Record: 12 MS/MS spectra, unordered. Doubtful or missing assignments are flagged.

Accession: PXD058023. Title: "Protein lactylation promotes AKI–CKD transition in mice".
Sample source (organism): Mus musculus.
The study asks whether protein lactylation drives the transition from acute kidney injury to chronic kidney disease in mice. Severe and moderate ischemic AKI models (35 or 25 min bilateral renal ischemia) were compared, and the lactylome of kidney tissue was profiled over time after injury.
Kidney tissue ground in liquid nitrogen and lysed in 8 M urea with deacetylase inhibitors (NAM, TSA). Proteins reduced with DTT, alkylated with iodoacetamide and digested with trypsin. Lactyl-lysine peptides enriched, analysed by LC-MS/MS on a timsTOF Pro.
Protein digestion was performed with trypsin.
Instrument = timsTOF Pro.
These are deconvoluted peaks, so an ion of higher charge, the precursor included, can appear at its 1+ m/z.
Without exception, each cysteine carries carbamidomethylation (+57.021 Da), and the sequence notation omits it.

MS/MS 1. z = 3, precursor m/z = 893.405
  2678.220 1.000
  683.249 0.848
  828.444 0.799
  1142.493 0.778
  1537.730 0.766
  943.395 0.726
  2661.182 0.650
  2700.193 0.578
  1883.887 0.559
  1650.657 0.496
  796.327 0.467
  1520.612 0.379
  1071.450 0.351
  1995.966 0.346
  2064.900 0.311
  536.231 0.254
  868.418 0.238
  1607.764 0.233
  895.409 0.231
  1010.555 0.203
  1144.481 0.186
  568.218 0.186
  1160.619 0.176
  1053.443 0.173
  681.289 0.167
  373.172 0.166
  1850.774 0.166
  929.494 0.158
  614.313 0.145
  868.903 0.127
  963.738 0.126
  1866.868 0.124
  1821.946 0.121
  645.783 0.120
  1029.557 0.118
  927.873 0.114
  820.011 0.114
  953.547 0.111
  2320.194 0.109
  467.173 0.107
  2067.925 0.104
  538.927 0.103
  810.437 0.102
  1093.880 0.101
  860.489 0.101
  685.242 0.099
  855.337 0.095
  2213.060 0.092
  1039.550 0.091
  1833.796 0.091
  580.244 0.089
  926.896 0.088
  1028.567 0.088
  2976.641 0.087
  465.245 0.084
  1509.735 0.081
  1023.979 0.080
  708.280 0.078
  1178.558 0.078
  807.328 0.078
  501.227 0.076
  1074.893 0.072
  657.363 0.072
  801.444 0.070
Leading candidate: ATAEQLK[hydroxyisobutyryl]TVMDDFAQFLDTCCK (confidence 0.90)
Theoretical neutral mass: 2677.2074 Da
Explained intensity: 56%
Backbone bonds with an ion: 13 of 21
Observed mass: 2677.193 Da
Ion assignments: b4 373.172, b8(2+) 465.245, y3 467.173, b5 501.227, y8(2+) 536.231, y4 568.218, b6 614.313, y5 683.249, y6 796.327, b7-H2O 810.437, b7 828.444, b15(2+) 868.418, b8 929.494, y7 943.395, b9-H2O 1010.555, b9 1028.567, y8-H2O 1053.443, y8 1071.450, y9 1142.493, b14 1607.764, y13 1650.657, y15 1850.774, b17 1995.966, y16 2064.900, prec 2678.220

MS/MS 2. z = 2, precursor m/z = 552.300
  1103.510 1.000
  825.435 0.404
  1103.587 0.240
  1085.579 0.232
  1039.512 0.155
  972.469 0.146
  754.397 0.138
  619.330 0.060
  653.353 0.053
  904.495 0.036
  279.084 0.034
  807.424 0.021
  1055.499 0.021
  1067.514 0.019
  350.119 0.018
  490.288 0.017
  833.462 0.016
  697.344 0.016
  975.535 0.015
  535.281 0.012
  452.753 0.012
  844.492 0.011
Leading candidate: QAAK[hydroxyisobutyryl]TEIEK (confidence 0.40)
Observed mass: 1102.585 Da
Ion assignments: y7(2+) 452.753, y5 619.330, y6 833.462, y7 904.495, y8 975.535, prec 1103.587

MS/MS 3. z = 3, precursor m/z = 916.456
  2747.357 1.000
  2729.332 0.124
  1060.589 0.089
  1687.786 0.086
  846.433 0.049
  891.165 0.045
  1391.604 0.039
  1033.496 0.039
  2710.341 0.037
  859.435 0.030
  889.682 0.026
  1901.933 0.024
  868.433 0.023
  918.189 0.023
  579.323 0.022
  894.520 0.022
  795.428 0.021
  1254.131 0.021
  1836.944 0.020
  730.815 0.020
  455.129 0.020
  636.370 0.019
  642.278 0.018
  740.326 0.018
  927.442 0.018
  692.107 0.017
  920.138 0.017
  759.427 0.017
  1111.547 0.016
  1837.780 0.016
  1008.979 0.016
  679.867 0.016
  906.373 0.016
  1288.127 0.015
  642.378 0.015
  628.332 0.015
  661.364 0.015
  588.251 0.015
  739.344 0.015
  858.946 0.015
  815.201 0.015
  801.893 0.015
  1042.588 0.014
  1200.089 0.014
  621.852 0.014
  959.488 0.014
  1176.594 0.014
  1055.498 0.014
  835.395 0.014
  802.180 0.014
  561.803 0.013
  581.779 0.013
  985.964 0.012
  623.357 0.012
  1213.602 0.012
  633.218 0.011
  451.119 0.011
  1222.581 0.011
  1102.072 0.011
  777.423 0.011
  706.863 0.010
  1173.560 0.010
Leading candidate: EIGNLLHPSVPISNDEDADNK[hydroxyisobutyryl]VER (confidence 0.40)
Observed mass: 2746.346 Da
Ion assignments: b11(2+) 579.323, y12-NH3(2+) 730.815, b7-H2O 759.427, b7 777.423, y14-H2O(2+) 835.395, y6 846.433, y17(2+) 985.964, b19(2+) 1008.979, b10-H2O 1042.588, b10 1060.589, b22-H2O(2+) 1213.602, b22(2+) 1222.581, y14 1687.786, b18 1901.933, prec 2747.357

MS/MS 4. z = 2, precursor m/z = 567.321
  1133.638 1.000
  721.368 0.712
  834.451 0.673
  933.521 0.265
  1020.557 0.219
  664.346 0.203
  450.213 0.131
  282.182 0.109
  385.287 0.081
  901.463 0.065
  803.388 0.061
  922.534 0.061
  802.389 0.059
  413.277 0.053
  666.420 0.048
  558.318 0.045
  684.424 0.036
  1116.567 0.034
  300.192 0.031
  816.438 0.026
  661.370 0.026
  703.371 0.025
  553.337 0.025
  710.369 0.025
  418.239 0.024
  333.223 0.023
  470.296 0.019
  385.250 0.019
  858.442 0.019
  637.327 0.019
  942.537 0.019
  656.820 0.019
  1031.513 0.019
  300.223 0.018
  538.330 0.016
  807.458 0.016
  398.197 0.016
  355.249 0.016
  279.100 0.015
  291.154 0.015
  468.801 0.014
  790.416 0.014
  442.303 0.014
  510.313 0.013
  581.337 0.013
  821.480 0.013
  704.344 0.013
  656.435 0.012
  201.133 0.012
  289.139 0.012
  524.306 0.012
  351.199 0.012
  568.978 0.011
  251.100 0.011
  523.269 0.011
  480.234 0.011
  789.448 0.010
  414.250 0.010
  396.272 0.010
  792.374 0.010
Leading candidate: ISVLGK[hydroxyisobutyryl]GSMR (confidence 0.90)
Theoretical neutral mass: 1132.6274 Da
Explained intensity: 80%
Backbone bonds with an ion: 6 of 9
Observed mass: 1132.627 Da
Ion assignments: b3-H2O 282.182, b3 300.192, b4 413.277, a5 442.303, y4 450.213, b5 470.296, prec-H2O(2+) 558.318, a6 656.435, y5 664.346, b6-H2O 666.420, b6 684.424, y6-NH3 704.344, y6 721.368, y7-H2O 816.438, y7 834.451, y8 933.521, y9 1020.557, prec 1133.638

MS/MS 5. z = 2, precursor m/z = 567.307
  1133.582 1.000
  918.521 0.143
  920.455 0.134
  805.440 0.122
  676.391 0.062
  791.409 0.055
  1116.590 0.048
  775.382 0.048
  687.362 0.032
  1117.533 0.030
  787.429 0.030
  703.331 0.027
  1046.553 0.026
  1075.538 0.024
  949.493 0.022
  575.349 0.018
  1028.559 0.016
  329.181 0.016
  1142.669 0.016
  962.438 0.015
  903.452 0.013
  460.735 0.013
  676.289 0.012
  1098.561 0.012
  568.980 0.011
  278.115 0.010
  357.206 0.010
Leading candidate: SQLETSLK[Lactyl]R (confidence 0.70)
Observed mass: 1132.599 Da
Ion assignments: b3 329.181, y4 575.349, y5 676.391, y6-H2O 787.429, y6 805.440, y7 918.521, y8-H2O 1028.559

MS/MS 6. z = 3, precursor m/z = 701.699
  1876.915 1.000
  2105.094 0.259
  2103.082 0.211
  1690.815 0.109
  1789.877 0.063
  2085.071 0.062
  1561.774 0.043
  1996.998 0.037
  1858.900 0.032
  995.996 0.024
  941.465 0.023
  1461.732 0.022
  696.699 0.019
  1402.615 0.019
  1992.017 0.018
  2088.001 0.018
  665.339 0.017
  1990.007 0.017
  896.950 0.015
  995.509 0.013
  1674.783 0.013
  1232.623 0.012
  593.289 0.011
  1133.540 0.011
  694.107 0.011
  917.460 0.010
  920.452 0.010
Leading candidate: LISVETDIVVDHYK[hydroxyisobutyryl]EEK (confidence 0.35)
Observed mass: 2102.075 Da
Ion assignments: y16(2+) 995.509, y8 1133.540, y9 1232.623, y12 1561.774, y13 1690.815, y14 1789.877, y15-H2O 1858.900, y15 1876.915, y16 1990.007, prec 2103.082

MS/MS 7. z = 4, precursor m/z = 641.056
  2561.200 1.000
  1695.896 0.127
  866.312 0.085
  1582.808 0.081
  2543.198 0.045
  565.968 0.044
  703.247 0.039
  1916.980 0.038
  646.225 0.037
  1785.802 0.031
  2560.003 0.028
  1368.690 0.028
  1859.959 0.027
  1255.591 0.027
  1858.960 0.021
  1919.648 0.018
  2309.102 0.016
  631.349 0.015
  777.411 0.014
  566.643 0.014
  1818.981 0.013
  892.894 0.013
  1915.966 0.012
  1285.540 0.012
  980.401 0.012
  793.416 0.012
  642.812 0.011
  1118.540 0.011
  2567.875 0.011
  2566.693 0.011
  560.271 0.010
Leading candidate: DHDMFGYIK[hydroxyisobutyryl]LHPEDFPEKEK (confidence 0.40)
Observed mass: 2560.195 Da
Ion assignments: y13(3+) 565.968, b5 646.225, b6 703.247, y6 777.411, b7 866.312, b14(2+) 892.894, y9 1118.540, y10 1255.591, y11 1368.690, y12 1582.808, y13 1695.896, y14 1858.960, y14 M+1 1859.959, y15 1915.966, y18 2309.102, prec 2561.200

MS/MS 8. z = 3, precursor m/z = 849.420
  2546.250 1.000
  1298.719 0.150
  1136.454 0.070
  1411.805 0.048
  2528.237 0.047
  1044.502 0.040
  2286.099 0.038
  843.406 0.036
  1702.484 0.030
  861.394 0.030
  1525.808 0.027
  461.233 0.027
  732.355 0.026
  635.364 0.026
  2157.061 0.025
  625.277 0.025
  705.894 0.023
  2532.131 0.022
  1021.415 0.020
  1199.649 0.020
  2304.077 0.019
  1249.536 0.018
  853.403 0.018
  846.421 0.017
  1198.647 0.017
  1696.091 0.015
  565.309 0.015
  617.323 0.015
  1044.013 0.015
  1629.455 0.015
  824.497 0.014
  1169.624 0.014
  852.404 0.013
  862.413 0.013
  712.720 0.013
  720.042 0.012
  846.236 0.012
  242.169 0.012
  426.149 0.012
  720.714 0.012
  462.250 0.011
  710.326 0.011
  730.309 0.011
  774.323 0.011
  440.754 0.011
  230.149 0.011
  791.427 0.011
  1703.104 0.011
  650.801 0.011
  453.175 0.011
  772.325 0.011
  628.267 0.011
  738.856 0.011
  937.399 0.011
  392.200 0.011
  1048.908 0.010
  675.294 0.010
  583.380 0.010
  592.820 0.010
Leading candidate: K[hydroxyisobutyryl]IPSLKVDCAVLDCEDGVAENK (confidence 0.60); or KIPSLK[hydroxyisobutyryl]VDCAVLDCEDGVAENK (confidence 0.25)
Observed mass: 2545.238 Da
Ion assignments (best match): y4 461.233, y6 617.323, y11(2+) 625.277, b12(2+) 705.894, y13(2+) 710.326, y7 732.355, prec-H2O(3+) 843.406, y8 861.394, y9 1021.415, y10 1136.454, b10 1198.647, b10 M+1 1199.649, y11 1249.536, b13 1525.808, b19 2157.061, b20 2286.099, prec 2546.250

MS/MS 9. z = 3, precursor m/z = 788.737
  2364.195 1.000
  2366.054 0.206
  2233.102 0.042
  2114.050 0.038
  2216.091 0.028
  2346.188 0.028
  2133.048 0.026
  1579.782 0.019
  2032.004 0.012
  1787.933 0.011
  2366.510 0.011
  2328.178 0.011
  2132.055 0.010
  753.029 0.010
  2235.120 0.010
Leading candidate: HLFTGPALSK[hydroxyisobutyryl]HQHVFDETTL (confidence 0.40)
Observed mass: 2363.189 Da
Ion assignments: y18 2114.050, b18 2132.055, b19-NH3 2216.091, b19 2233.102, prec 2364.195

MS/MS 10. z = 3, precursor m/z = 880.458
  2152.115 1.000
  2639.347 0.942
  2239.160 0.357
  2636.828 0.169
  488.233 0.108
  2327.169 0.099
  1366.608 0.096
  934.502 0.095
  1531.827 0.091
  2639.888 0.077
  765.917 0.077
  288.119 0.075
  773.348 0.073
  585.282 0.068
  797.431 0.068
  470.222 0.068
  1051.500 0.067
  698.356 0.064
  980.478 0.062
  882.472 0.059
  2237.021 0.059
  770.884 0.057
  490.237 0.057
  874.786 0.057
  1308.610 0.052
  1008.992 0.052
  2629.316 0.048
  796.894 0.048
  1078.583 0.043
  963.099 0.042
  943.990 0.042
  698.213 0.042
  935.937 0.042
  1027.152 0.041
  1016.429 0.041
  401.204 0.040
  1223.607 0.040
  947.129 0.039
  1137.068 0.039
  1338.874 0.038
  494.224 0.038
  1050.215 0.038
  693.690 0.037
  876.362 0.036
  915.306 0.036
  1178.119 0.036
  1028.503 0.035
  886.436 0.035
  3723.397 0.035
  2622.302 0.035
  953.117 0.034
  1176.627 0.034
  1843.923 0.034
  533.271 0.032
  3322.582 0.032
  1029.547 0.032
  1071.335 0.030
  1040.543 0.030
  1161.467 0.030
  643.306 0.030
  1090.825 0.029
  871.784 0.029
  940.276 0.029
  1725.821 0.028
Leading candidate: TGEISPGMIK[hydroxyisobutyryl]DLGATWVVLGHSER (confidence 0.40)
Observed mass: 2638.352 Da
Ion assignments: b3 288.119, b4 401.204, b5-H2O 470.222, b5 488.233, y9-NH3(2+) 533.271, b6 585.282, y6 698.356, b15-NH3(2+) 770.884, b8 773.348, y7 797.431, prec-NH3(3+) 874.786, b9 886.436, y21(2+) 1176.627, b16-H2O 1725.821, y19 2152.115, y20 2239.160, prec 2639.347

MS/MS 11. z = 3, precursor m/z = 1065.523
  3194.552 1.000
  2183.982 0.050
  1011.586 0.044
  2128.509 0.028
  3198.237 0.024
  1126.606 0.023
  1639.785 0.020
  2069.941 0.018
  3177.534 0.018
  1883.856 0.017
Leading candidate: ATHPLPK[hydroxyisobutyryl]DCPVSSYNEWDPLEEVIVGR (confidence 0.25)
Observed mass: 3193.547 Da
Ion assignments: y9 1011.586, y10 1126.606, b14 1639.785, b18 2183.982, prec 3194.552

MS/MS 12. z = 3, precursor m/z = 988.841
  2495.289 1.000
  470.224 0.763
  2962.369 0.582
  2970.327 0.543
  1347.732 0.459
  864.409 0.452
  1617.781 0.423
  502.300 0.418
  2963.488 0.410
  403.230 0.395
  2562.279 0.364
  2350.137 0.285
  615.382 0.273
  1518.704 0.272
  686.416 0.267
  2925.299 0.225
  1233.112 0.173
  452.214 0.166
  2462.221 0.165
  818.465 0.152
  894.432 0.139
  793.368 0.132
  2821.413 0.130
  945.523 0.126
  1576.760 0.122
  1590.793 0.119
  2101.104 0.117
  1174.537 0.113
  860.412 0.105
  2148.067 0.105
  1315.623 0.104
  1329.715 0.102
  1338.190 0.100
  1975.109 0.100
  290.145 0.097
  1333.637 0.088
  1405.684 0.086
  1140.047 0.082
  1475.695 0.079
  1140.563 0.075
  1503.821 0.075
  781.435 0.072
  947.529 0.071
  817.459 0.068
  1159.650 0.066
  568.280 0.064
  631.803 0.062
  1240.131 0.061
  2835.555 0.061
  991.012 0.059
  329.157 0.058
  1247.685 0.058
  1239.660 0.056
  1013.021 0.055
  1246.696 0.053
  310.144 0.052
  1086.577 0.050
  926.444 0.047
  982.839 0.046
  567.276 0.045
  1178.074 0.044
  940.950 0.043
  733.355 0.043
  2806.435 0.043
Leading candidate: AAPTEPPEAPEATAAGGVTSK[hydroxyisobutyryl]QMALVLDR (confidence 0.90)
Theoretical neutral mass: 2963.4910 Da
Explained intensity: 62%
Backbone bonds with an ion: 17 of 28
Observed mass: 2963.501 Da
Ion assignments: y2 290.145, y3 403.230, b5-H2O 452.214, b5 470.224, y4 502.300, b6 567.276, y5 615.382, y6 686.416, b8 793.368, y7 817.459, b9 864.409, y8 945.523, prec-H2O(3+) 982.839, y21(2+) 1086.577, b23(2+) 1140.047, y9 1159.650, y10 1246.696, b14-H2O 1315.623, y11-H2O 1329.715, b14 1333.637, b27(2+) 1338.190, y11 1347.732, y13 1503.821, b17 1518.704, b18 1617.781, y20 2101.104, b22 2148.067, b24 2350.137, y24 2495.289, b26 2562.279